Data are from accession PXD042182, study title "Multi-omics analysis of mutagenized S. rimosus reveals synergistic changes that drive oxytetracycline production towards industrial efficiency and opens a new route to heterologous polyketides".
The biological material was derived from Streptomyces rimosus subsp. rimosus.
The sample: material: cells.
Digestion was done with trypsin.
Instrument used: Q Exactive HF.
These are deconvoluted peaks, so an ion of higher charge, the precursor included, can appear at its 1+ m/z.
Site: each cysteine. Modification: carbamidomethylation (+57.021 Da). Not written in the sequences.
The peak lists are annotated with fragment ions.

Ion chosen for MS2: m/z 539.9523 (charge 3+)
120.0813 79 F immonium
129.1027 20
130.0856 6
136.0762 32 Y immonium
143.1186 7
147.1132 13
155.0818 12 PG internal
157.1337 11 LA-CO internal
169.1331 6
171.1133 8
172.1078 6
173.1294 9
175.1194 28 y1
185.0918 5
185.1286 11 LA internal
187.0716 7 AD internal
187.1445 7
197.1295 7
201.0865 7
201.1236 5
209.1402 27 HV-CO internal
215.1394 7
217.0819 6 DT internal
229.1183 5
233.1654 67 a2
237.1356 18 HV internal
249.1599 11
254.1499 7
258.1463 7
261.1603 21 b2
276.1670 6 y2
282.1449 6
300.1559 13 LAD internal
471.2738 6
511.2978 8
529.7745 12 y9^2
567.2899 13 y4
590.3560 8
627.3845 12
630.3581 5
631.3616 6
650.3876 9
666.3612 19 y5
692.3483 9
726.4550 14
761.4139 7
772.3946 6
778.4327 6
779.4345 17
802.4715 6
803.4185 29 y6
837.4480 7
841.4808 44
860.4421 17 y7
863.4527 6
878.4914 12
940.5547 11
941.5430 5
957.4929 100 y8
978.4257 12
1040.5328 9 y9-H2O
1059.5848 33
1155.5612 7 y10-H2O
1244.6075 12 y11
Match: FILADTPGHVQYTR (99%)
Modifications: none | Precursor mass error: +2.5 ppm | Share of listed intensity explained: 58% | Bonds covered: 10 of 13 | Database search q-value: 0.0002 | From protein: sulfate adenylyltransferase (cysNC, A0ABY3YWD7) | Protein positions: 97-110 | Observed mass: 1616.835 Da | Order taken from the database: F1-I2, A4-D5, Q11-Y12